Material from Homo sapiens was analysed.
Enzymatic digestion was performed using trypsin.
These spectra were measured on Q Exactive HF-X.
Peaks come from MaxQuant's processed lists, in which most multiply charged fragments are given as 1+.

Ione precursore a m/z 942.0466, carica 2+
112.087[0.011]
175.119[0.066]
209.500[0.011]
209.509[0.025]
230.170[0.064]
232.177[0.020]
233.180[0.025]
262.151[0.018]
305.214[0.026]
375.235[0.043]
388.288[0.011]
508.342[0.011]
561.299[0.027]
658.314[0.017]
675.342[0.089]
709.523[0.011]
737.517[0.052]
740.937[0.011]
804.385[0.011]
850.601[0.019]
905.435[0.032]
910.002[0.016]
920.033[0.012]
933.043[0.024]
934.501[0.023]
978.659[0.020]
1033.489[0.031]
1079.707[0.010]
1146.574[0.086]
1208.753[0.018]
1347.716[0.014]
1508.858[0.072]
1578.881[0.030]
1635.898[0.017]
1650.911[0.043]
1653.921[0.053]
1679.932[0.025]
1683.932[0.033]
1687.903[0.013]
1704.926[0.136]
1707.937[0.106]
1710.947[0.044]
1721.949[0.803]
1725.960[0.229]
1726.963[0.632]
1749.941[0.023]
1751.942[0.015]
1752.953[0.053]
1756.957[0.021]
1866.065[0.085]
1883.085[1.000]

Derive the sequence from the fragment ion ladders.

Precursor: m/z 942.0466; charge: 2+; neutral mass: 1882.079 Da.

y series from the C-terminal end, starting value H2O + H+ (19.018):
y1 175.119: +156.101 = R
y2 262.151: +87.032 = S
y3 375.235: +113.084 = L/I
y? 561.299: +186.064 = a gap that could be W, or A + D, or E + G
y? 675.342: +114.043 = N
y? 804.385: +129.043 = E
y? 905.435: +101.050 = T
y? 1033.489: +128.054 = Q
y? 1146.574: +113.085 = L/I
Interval from the last y ion to the full peptide (MH+): 736.51 = K(+304.21) with the terminal +304.21

From the N-terminus, the b series, with one proton (1.007) as its origin:
b1 737.517: +736.510 = K(+304.21) with the terminal +304.21
b2 850.601: +113.084 = L/I
b3 978.659: +128.058 = Q
b4 1079.707: +101.048 = T
b5 1208.753: +129.046 = E
b? 1508.858: +300.105 = a gap that could be H + Y, or N + W
Spacing between the final b ion and MH+ minus water: 356.22 = a stretch that the mass alone does not identify

These steps get as far as [+304.2071]-K[+304.2071]LQTEN<186.064>LSR, leaving the gaps open. Mass does not tell L from I, so L stands for either.

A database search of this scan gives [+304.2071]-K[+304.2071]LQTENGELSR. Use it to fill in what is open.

186.064 = GE (calculated 186.064)
Total: 1882.077 Da calculated, 1882.079 Da from the precursor.

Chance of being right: 99%
Assignments: 175.119 y1; 262.151 y2; 375.235 y3; 561.299 y5; 675.342 y6; 804.385 y7; 905.435 y8; 1033.489 y9; 1146.574 y10; 737.517 b1; 850.601 b2; 978.659 b3; 1079.707 b4; 1208.753 b5; 1508.858 b8; 658.314 y6-17; 709.523 a1; 933.043 parent-18^2; 1883.085 parent; 112.087 imm R-17; 305.214 cleaved tag